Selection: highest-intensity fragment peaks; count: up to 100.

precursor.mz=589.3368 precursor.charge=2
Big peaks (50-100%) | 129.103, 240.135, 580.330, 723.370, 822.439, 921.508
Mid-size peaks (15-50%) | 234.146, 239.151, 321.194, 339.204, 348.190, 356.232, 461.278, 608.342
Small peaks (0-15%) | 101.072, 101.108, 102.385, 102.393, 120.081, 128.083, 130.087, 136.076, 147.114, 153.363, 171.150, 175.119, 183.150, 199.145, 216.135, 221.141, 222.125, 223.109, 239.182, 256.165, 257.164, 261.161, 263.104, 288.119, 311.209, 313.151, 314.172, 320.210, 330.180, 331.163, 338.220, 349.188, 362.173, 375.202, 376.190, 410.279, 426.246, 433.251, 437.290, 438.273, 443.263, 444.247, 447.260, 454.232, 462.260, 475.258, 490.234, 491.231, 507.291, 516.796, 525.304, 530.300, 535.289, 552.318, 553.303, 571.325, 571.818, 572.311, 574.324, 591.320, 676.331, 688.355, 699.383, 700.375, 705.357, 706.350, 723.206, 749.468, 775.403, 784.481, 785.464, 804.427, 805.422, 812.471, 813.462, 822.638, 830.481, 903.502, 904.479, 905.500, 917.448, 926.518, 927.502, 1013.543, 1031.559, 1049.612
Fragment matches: 101.072 is a1; 101.108 is immonium K; 120.081 is immonium F; 129.103 is y1-H2O; 130.087 is y1-NH3; 147.114 is y1; 171.150 is internal-VV-CO; 199.145 is internal-VV; 216.135 is y2-H2O; 234.146 is y2; 239.151 is b2-H2O; 240.135 is b2-NH3; 257.164 is b2; 261.161 is internal-FL; 263.104 is internal-DF; 314.172 is internal-VVD; 330.180 is y3-H2O; 331.163 is y3-NH3; 338.220 is b3-H2O; 339.204 is b3-NH3; 348.190 is y3; 356.232 is b3; 362.173 is internal-VDF; 375.202 is internal-FLN; 376.190 is internal-DFL; 437.290 is b4-H2O; 438.273 is b4-NH3; 443.263 is y4-H2O; 444.247 is y4-NH3; 461.278 is y4; 475.258 is internal-VDFL; 490.234 is internal-DFLN; 516.796 is y9-NH3^2; 525.304 is y9^2; 552.318 is b5-H2O; 553.303 is b5-NH3; 580.330 is precursor-H2O^2; 591.320 is y5-NH3; 608.342 is y5; 699.383 is b6-H2O; 700.375 is b6-NH3; 705.357 is y6-H2O; 706.350 is y6-NH3; 723.370 is y6; 804.427 is y7-H2O; 812.471 is b7-H2O; 813.462 is b7-NH3; 822.439 is y7; 830.481 is b7; 903.502 is y8-H2O; 904.479 is y8-NH3; 921.508 is y8; 926.518 is b8-H2O; 927.502 is b8-NH3; 1013.543 is b9-H2O; 1031.559 is b9; 1049.612 is y9
Assignment: QKVVDFLNSK
Match confidence: very strong
Modified residues: none; Calculated monoisotopic mass: 1176.6503 Da; Precursor error: +7.4 ppm; Bond coverage: 9 of 9; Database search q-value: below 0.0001; Taxon: Nitratidesulfovibrio vulgaris; Precursor neutral mass: 1176.659 Da; Order taken from the database: none

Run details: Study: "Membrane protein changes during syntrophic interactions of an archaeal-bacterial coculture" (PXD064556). Species in the dataset: Nitratidesulfovibrio vulgaris str. Hildenborough and Methanococcus maripaludis S2. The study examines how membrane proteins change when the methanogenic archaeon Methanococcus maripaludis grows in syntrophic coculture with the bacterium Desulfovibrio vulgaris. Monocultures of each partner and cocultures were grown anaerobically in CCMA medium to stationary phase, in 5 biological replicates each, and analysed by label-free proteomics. The digesting enzyme was trypsin. Measured on Orbitrap Exploris 480 (HCD).